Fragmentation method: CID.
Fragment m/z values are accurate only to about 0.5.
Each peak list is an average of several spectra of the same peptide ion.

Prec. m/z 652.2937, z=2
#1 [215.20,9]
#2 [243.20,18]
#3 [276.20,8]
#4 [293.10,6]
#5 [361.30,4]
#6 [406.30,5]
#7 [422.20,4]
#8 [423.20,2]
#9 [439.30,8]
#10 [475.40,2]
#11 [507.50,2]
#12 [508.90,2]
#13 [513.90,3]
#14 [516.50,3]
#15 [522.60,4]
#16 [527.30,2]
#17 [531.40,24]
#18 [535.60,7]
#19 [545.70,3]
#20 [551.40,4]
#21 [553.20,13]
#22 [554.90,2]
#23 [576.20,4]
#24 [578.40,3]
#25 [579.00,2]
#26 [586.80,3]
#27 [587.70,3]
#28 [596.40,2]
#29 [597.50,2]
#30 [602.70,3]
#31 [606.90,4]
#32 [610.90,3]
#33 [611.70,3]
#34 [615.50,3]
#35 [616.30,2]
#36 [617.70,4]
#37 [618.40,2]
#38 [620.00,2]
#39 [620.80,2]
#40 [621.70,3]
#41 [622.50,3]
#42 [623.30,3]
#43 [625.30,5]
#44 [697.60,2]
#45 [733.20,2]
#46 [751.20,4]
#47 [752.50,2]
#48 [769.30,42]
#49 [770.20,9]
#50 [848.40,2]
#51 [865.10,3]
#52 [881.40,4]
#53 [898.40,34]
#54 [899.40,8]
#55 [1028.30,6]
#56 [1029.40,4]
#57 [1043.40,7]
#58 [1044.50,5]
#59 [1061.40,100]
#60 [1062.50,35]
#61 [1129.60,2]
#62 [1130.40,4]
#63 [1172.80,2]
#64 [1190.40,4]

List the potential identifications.
IEYEESNYTR, probability 99%

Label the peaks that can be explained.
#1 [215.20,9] a2
#2 [243.20,18] b2
#3 [276.20,8] y2
#4 [293.10,6] ?
#5 [361.30,4] ?
#6 [406.30,5] b3
#7 [422.20,4] y3-NH3
#8 [423.20,2] y3-NH3 isotope
#9 [439.30,8] y3
#10 [475.40,2] ?
#11 [507.50,2] ?
#12 [508.90,2] ?
#13 [513.90,3] ?
#14 [516.50,3] ?
#15 [522.60,4] ?
#16 [527.30,2] ?
#17 [531.40,24] y8++
#18 [535.60,7] ?
#19 [545.70,3] ?
#20 [551.40,4] ?
#21 [553.20,13] y4
#22 [554.90,2] ?
#23 [576.20,4] ?
#24 [578.40,3] ?
#25 [579.00,2] ?
#26 [586.80,3] ?
#27 [587.70,3] ?
#28 [596.40,2] ?
#29 [597.50,2] ?
#30 [602.70,3] ?
#31 [606.90,4] ?
#32 [610.90,3] ?
#33 [611.70,3] ?
#34 [615.50,3] ?
#35 [616.30,2] ?
#36 [617.70,4] ?
#37 [618.40,2] ?
#38 [620.00,2] ?
#39 [620.80,2] ?
#40 [621.70,3] ?
#41 [622.50,3] ?
#42 [623.30,3] ?
#43 [625.30,5] ?
#44 [697.60,2] ?
#45 [733.20,2] b6-H2O
#46 [751.20,4] ?
#47 [752.50,2] ?
#48 [769.30,42] y6
#49 [770.20,9] y6 isotope
#50 [848.40,2] b7-NH3
#51 [865.10,3] ?
#52 [881.40,4] y7-NH3
#53 [898.40,34] y7
#54 [899.40,8] y7 isotope
#55 [1028.30,6] b8
#56 [1029.40,4] b8 isotope
#57 [1043.40,7] y8-H2O
#58 [1044.50,5] ?
#59 [1061.40,100] y8
#60 [1062.50,35] y8 isotope
#61 [1129.60,2] ?
#62 [1130.40,4] ?
#63 [1172.80,2] ?
#64 [1190.40,4] y9

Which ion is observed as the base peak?
The ion y8 accounts for m/z 1061.40: the last 8 residues (YEESNYTR), charge 1+.